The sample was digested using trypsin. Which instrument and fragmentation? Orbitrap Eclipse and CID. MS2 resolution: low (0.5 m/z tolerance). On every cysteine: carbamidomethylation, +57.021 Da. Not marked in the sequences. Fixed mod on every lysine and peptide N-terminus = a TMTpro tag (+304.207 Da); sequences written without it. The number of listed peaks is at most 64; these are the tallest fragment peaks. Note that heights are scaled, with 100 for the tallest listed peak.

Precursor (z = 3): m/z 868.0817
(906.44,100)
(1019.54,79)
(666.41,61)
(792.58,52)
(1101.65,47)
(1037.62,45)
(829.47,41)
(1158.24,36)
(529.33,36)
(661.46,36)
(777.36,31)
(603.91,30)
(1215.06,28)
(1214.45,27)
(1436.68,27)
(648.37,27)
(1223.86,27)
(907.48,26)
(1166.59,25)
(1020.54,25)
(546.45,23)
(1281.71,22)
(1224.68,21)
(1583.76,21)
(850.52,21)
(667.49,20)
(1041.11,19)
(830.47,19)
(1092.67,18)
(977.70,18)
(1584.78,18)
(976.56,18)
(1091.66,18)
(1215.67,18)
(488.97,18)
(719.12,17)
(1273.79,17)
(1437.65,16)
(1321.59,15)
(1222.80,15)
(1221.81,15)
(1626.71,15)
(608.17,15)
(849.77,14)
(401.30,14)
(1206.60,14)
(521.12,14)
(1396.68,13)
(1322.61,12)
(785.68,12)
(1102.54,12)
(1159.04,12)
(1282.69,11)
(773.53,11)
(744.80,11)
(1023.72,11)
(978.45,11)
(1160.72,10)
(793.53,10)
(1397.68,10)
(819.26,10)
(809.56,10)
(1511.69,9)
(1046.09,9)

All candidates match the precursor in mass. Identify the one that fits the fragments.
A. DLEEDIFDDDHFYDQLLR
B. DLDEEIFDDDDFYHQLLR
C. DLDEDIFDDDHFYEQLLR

B, peptide DLDEEIFDDDDFYHQLLR.

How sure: 0.99
Annotation:
906.44: b5
1019.54: b6
666.41: y5
792.58: y12²⁺
1101.65: b15²⁺
1037.62: b14²⁺
829.47: y6
1158.24: b16²⁺
529.33: y4
661.46: y10²⁺
777.36: b4
603.91: y9²⁺
1214.45: b17²⁺
1436.68: y11
648.37: b3
907.48: b5+i
1166.59: b7
1020.54: b6+i
546.45: y8²⁺
1281.71: b8
1583.76: y12
667.49: y5+i
830.47: y6+i
1584.78: y12+i
976.56: y7
1091.66: y8
488.97: y7²⁺
719.12: y11²⁺
1437.65: y11+i
1321.59: y10
1626.71: b11
401.30: y3
1206.60: y9
1396.68: b9
1322.61: y10+i
1282.69: b8+i
1397.68: b9+i
1511.69: b10